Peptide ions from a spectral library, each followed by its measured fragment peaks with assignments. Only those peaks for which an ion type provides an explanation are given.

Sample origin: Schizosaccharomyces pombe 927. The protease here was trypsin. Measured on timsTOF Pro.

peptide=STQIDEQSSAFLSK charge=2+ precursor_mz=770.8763
picco 234.147 int. 80 "y2"
picco 299.136 int. 706 "b3-H2O"
picco 317.151 int. 102 "b3"
picco 347.228 int. 438 "y3"
picco 430.225 int. 168 "b4"
picco 486.222 int. 76 "internal QIDE"
picco 494.291 int. 213 "y4"
picco 527.242 int. 78 "b5-H2O"
picco 545.253 int. 109 "b5"
picco 565.339 int. 131 "y5"
picco 652.365 int. 600 "y6"
picco 674.301 int. 171 "b6"
picco 739.396 int. 999 "y7"
picco 761.882 int. 172 "precursor-H2O^2"
picco 850.426 int. 231 "y8-NH3"
picco 867.459 int. 694 "y8"
picco 978.501 int. 108 "y9-H2O"
picco 996.494 int. 154 "y9"
picco 1093.524 int. 132 "y10-H2O"
picco 1111.522 int. 378 "y10"
picco 1224.611 int. 241 "y11"
picco 1334.653 int. 937 "y12-H2O"
picco 1352.669 int. 488 "y12"
Chance of being right: 99%

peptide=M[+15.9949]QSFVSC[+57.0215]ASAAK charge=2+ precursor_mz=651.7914
picco 276.101 int. 150 "b2"
picco 319.109 int. 92 "internal SC[+57.0215]A"
picco 346.110 int. 87 "b3-NH3"
picco 363.132 int. 75 "b3"
picco 376.218 int. 392 "y4"
picco 447.257 int. 157 "y5"
picco 510.201 int. 87 "b4"
picco 619.792 int. 151 "precursor-CH4SO^2"
picco 678.303 int. 93 "b6-H2O"
picco 694.323 int. 999 "y7"
picco 793.390 int. 554 "y8"
picco 940.449 int. 144 "y9"
picco 1009.479 int. 132 "y10-H2O"
picco 1027.485 int. 275 "y10"
Chance of being right: 99%